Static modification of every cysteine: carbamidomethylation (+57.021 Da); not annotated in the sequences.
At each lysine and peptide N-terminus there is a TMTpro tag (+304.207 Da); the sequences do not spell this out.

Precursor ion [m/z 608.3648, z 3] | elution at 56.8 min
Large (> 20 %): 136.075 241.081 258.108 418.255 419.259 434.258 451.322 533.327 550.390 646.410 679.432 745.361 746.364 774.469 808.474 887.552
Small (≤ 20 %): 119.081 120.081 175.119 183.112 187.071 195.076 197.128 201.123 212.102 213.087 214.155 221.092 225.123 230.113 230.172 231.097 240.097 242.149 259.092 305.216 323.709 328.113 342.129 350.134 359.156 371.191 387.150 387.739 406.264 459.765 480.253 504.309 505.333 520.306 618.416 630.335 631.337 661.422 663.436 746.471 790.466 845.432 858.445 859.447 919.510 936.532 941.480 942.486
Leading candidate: EVLQLQEEVK (prob. 99%)
PTMs: only the fixed ones | Calculated monoisotopic mass: 1822.0697 Da | Precursor error: +1.6 ppm | Source protein: Small ribosomal subunit protein mS26 (MRPS26, Q9BYN8) | Protein positions: 156-165 | Neutral mass: 1822.073 Da
Peaks accounted for: int. LQ-CO (214.16), int. QE-CO (230.11), int. EE-CO (231.10), int. QE-H2O (240.10), int. EE-H2O (241.08), int. LQ (242.15), int. QE (258.11), int. EE (259.09), whole tag (305.22), int. LQE (371.19), int. QEE (387.15), a1 (406.26), b1 (434.26), y1 (451.32), y5-H2O++ (459.77), a2 (505.33), b2 (533.33), y2 (550.39), a3 (618.42), b3 (646.41), y3-H2O (661.42), y3 (679.43), a4 (746.47), b4 (774.47), y4-H2O (790.47), y4 (808.47), b5 (887.55), y5-NH3 (919.51), y5 (936.53)

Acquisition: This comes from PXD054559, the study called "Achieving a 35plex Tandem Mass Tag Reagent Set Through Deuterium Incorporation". The sample originates from Homo sapiens. Conditions of this sample: material: cells. The digesting enzyme was trypsin. Fragmented by HCD.